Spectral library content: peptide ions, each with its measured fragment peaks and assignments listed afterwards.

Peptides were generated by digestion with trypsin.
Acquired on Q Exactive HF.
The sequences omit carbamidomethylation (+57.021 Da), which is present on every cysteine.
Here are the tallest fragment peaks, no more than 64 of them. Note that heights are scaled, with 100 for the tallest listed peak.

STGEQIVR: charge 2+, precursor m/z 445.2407
143.081 -> 19
159.076 -> 4 <int TG>
161.092 -> 29 <a2>
171.076 -> 6 <b2-H2O>
175.119 -> 16 <y1>
187.071 -> 2 <int GE>
189.087 -> 20 <b2>
228.098 -> 5 <b3-H2O>
274.187 -> 11 <y2>
315.129 -> 5 <int GEQ>
359.028 -> 6
387.271 -> 15 <y3>
436.235 -> 4 <precursor-H2O²⁺>
498.304 -> 3 <y4-NH3>
515.330 -> 28 <y4>
644.372 -> 10 <y5>
701.393 -> 100 <y6>
812.425 -> 2
Reliability: near certain